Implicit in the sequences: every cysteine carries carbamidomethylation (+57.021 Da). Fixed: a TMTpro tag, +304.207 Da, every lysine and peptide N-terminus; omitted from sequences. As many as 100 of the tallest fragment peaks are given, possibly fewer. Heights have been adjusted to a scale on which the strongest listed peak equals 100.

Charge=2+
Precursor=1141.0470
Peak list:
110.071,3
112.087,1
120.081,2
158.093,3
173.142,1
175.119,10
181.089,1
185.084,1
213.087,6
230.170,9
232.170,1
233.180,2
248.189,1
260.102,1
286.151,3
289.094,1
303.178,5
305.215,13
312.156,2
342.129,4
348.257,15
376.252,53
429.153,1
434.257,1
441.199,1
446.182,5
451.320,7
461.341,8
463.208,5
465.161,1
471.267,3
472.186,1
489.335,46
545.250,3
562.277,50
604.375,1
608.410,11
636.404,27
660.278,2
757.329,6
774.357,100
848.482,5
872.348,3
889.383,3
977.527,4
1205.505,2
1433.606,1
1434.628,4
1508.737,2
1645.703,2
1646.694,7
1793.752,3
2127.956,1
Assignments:
imm(R-NH3)	112.087
imm(F)	120.081
y1-NH3	158.093
y1	175.119
int. PD	213.087
y2-NH3	286.151
int. CQ	289.094
y2	303.178
tag ion	305.215
int. VDP	312.156
int. PDE	342.129
a1	348.257
b1	376.252
int. PDEV	441.199
y3-NH3	446.182
a2	461.341
y3	463.208
int. CVDP	472.186
b2	489.335
y4-NH3	545.250
y4	562.277
a3	608.410
b3	636.404
y5-NH3	660.278
y6-NH3	757.329
y6	774.357
b5	848.482
y7	889.383
b6	977.527
y10	1205.505
y12	1433.606
y14	1645.703
Proposed peptide: ALFPDEVGCVDPDVCQR, probability 99%
Chemical formula: C91[13C]7H154N24[15N]2O32S2
Intensity explained: 88%
Protein match: Sodium/glucose cotransporter 4 (SLC5A9, Q2M3M2)
Location: 341-357
Protein's organism: Homo sapiens
Observed mass: 2280.079 Da

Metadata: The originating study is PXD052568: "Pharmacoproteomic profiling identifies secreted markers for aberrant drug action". The origin of the sample is Homo sapiens. Experimental condition: strain: HepaRG. For digestion, trypsin was used.